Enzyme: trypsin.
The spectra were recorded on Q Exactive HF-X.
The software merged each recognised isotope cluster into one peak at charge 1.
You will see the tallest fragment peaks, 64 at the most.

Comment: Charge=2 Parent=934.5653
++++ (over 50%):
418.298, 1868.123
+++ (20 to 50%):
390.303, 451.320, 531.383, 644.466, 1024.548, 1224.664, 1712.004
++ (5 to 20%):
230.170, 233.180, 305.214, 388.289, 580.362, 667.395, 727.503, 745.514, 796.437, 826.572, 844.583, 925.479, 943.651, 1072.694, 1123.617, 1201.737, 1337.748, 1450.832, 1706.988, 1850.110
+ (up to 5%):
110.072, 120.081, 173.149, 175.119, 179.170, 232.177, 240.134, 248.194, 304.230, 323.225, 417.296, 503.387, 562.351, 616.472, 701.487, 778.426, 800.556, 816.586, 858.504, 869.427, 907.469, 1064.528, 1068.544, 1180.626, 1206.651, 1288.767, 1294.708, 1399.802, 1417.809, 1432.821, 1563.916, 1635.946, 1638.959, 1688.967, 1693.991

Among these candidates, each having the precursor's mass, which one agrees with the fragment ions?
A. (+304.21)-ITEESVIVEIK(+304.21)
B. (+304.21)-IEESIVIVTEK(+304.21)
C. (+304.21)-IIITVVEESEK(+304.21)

Candidate C, (+304.21)-IIITVVEESEK(+304.21). b and y ions matched in the spectrum: 4 for A, 6 for B and 20 for C.

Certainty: near certain
Fragment matches: y1 (451.320), y2 (580.362), y3 (667.395), y4 (796.437), y5 (925.479), y6 (1024.548), y7 (1123.617), y8 (1224.664), y9 (1337.748), y10 (1450.832), b1 (418.298), b2 (531.383), b3 (644.466), b4 (745.514), b5 (844.583), b6 (943.651), b7 (1072.694), b8 (1201.737), b9 (1288.767), b10 (1417.809), y2-H2O (562.351), y4-H2O (778.426), y5-H2O (907.469), y8-H2O (1206.651), y10-H2O (1432.821), b4-H2O (727.503), b5-H2O (826.572), b10-H2O (1399.802), a1 (390.303), a2 (503.387), a3 (616.472), a5 (816.586), p (1868.123), whole tag (305.214)